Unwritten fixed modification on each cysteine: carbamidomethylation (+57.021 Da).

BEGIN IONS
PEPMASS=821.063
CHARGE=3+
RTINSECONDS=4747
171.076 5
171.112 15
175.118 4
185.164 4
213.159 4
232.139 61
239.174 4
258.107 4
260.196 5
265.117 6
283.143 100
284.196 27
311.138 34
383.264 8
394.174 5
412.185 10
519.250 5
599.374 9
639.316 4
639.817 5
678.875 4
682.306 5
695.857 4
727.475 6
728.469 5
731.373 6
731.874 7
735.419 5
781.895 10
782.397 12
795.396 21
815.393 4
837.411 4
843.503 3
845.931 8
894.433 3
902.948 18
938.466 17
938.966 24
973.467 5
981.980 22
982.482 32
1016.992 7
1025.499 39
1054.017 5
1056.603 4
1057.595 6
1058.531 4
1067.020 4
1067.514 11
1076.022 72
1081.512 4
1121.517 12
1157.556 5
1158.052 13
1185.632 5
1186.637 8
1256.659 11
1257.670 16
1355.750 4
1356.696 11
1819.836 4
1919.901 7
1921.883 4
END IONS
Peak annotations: 175.118: y1, 232.139: y2, 519.250: y5, 682.306: y6, 795.396: y7, 1121.517: y10, 639.316: y11(2+), 695.857: y12(2+), 731.373: y13(2+), 781.895: y14(2+), 845.931: y15(2+), 902.948: y16(2+), 938.466: y17(2+), 981.980: y18(2+), 1025.499: y19(2+), 1076.022: y20(2+), 1157.556: y21(2+), 311.138: b2, 412.185: b3, 837.411: y15-NH3(2+), 894.433: y16-NH3(2+), 973.467: y18-NH3(2+), 1016.992: y19-NH3(2+), 1067.020: y20-H2O(2+), 1067.514: y20-NH3(2+), 394.174: b3-H2O, 283.143: a2, 265.117: int(YT), 639.817: y11(2+) 13C, 731.874: y13(2+) 13C, 782.397: y14(2+) 13C, 938.966: y17(2+) 13C, 982.482: y18(2+) 13C, 1158.052: y21(2+) 13C
Top candidate: FYTSSANQTALRPNDLYATDGR [99%]
Theoretical neutral mass: 2460.1670 Da
Bond coverage: 17 of 21
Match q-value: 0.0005

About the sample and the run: The proteins had been digested by trypsin. Recorded with HCD fragmentation (instrument: Q Exactive).